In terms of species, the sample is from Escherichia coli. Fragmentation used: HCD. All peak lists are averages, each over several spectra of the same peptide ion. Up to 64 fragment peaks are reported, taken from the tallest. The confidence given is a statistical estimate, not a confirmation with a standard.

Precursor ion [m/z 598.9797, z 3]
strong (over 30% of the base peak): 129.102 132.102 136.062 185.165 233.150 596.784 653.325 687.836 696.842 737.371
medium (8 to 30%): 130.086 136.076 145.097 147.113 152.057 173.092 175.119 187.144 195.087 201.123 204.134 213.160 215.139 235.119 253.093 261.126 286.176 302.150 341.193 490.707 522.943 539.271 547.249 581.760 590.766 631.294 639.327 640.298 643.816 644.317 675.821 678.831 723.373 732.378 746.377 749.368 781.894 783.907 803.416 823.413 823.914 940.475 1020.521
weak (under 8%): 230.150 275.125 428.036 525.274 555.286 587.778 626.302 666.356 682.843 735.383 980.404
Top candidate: IVSTQHHHHDLSVATL
Probability: 99%
PTMs: none | Elemental formula: C78H123N25O24 | Calculated monoisotopic mass: 1793.9173 Da | Share of listed intensity explained: 55% | Backbone bonds with an ion: 11 of 15 | Protein: Nickel-responsive regulator (nikR, P0A6Z6)
Assigned peaks: 132.102 y1, 145.097 int(AT-CO), 173.092 int(AT), 185.165 a2, 201.123 int(LS), 213.160 b2, 215.139 y2-H2O, 233.150 y2, 253.093 int(HD), 275.125 int(HH), 286.176 y3-H2O, 539.271 b9 2+, 587.778 b10-H2O 2+, 596.784 b10 2+, 644.317 b11-H2O 2+, 653.325 b11 2+, 666.356 b6, 687.836 b12-H2O 2+, 696.842 b12 2+, 737.371 b13-H2O 2+, 746.377 b13 2+, 781.894 b14 2+, 803.416 b7, 823.413 b15-H2O 2+, 823.914 b15-H2O 2+ isotope, 940.475 b8